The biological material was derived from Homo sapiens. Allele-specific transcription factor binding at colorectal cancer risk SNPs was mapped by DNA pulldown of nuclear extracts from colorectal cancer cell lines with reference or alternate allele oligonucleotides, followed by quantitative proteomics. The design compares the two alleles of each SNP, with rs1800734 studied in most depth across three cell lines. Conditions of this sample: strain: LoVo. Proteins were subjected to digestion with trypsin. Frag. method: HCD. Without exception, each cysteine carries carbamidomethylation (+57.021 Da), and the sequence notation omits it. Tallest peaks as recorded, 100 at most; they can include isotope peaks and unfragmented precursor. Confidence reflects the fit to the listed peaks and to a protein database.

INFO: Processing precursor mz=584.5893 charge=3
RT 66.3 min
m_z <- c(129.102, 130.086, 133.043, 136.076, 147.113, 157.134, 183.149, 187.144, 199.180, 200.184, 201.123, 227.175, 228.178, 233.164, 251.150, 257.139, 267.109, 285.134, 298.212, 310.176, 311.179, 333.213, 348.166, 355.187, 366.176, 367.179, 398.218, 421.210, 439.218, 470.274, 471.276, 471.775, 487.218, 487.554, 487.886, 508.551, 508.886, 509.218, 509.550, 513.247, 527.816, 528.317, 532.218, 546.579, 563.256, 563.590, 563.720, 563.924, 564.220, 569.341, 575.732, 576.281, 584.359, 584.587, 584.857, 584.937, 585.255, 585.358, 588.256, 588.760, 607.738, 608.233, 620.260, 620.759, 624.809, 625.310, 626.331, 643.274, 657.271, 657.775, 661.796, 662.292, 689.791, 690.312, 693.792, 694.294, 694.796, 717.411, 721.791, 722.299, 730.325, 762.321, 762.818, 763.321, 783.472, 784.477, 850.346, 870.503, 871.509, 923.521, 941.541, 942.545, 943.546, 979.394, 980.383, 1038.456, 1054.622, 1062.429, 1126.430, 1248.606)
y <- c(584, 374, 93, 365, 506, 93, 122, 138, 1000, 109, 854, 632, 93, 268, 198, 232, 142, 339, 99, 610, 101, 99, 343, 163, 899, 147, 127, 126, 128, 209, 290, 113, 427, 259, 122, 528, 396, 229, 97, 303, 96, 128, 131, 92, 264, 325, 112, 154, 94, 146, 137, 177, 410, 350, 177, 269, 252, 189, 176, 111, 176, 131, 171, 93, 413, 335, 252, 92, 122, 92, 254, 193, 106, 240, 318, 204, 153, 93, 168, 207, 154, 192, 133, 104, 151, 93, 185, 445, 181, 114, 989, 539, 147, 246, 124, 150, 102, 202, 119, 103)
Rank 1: DLHFLM[Oxidation]ECNHEYK (confidence 0.99)
PTMs: oxidation on M6 | Formula: C76H110N20O24S2 | Backbone bonds with an ion: 11 of 12 | Species: Homo sapiens | Neutral mass: 1750.746 Da
Labelled peaks: 147.113 is y1, 310.176 is y2, 439.218 is y3, 576.281 is y4, 690.312 is y5, 850.346 is y6, 979.394 is y7, 1126.430 is y8, 563.720 is y8++, 620.260 is y9++, 693.792 is y10++, 762.321 is y11++, 508.551 is y11+++, 366.176 is b3, 513.247 is b4, 626.331 is b5, 1062.429 is b8, 657.271 is b10++, 721.791 is b11++, 129.102 is y1-H2O, 130.086 is y1-NH3, 421.210 is y3-H2O, 588.256 is y9-CH4SO++, 661.796 is y10-CH4SO++, 730.325 is y11-CH4SO++, 348.166 is b3-H2O, 201.123 is a2, 563.256 is precursor-CH4SO+++, 584.587 is precursor+++, 398.218 is internal-LHF, 133.043 is imm. C(cam), 136.076 is imm. Y, 311.179 is y2 isotope, 367.179 is b3 isotope, 508.886 is y11+++ isotope, 509.218 is y11+++ 2nd isotope, 509.550 is y11+++ 3rd isotope, 563.590 is precursor-CH4SO+++ isotope, 563.924 is precursor-CH4SO+++ 2nd isotope, 564.220 is y8++ isotope, 588.760 is y9-CH4SO++ isotope, 620.759 is y9++ isotope, 657.775 is b10++ isotope, 662.292 is y10-CH4SO++ isotope, 694.294 is y10++ isotope, 694.796 is y10++ 2nd isotope, 722.299 is b11++ isotope, 762.818 is y11++ isotope, 763.321 is y11++ 2nd isotope